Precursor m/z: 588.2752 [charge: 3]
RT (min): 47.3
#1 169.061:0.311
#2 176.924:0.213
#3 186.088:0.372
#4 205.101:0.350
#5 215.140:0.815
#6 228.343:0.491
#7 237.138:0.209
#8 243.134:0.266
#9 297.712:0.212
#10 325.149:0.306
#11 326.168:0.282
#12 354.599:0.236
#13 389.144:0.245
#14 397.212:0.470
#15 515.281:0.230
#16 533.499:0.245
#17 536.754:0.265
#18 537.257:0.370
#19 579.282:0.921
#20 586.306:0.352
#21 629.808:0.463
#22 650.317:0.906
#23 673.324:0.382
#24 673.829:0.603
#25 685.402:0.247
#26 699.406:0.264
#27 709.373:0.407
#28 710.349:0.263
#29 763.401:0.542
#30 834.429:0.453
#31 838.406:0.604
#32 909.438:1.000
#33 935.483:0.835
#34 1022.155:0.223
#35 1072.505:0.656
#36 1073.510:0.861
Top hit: ANTMSSVYAESFRGDK (0.90)
Modified residues: none
Molecular formula: C74H115N21O27S
Calculated monoisotopic mass: 1761.7992 Da
Mass error: +2.6 ppm
Bond coverage: 7 of 15
From protein: Integrin alpha-IIb (Itga2b, Q9QUM0)
Position in protein: 179-194
Precursor neutral mass: 1761.804 Da
Residues the ladder does not order: A1-N2, T3-M4, S6-V7, S11-K16
Fragment assignments:
mz,ion
709.373,y6
838.406,y7
909.438,y8
1072.505,y9
536.754,y9^2
629.808,y11^2
673.324,y12^2
186.088,b2
169.061,b2-NH3
673.829,y12^2+i
1073.510,y9+i

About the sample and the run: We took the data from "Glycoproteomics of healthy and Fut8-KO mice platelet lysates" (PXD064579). Source species: Mus musculus. Recorded for this sample: material: platelet lysate; extract: HILIC glycopeptide enrichment of tryptic peptides. Enzymatic digestion was performed using trypsin. Mass spectrometer: Orbitrap Exploris 480. Fragmentation method: HCD.